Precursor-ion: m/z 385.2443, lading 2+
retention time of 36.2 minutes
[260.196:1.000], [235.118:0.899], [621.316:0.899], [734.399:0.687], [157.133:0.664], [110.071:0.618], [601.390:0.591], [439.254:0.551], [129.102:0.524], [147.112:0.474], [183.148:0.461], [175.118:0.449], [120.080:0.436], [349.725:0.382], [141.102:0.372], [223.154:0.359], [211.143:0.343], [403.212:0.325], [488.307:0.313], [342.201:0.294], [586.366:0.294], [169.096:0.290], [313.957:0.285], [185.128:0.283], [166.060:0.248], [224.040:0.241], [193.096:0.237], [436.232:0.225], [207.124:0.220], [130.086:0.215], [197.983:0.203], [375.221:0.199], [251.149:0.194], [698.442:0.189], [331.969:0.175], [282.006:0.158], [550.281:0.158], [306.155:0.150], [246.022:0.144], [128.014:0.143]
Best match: APLLDLK
Confidence in the match: 0.40
Other possibilities: APLIDLK (prob. 0.40); APILDLK (prob. 0.20)
Mass alone cannot separate the I and L versions.
Neutral mass: 768.474 Da
Peak annotations under the best match: 260.20 is y2; 601.39 is y5; 439.25 is int. PLLD; 129.10 is y1-H2O; 147.11 is y1; 349.73 is y6(2+); 141.10 is a2; 488.31 is y4; 342.20 is int. LLD; 169.10 is b2; 130.09 is y1-NH3; 375.22 is y3; 698.44 is y6
Probable second peptide in the scan: LAPHIAFPMR, 3+, precursor 384.88. Ions: 175.12 is y1; 185.13 is b2; 306.16 is y2; 403.21 is y3; 550.28 is y4; 621.32 is y5; 734.40 is y6

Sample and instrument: The protease here was trypsin. The mass spectrometer was Q Exactive HF.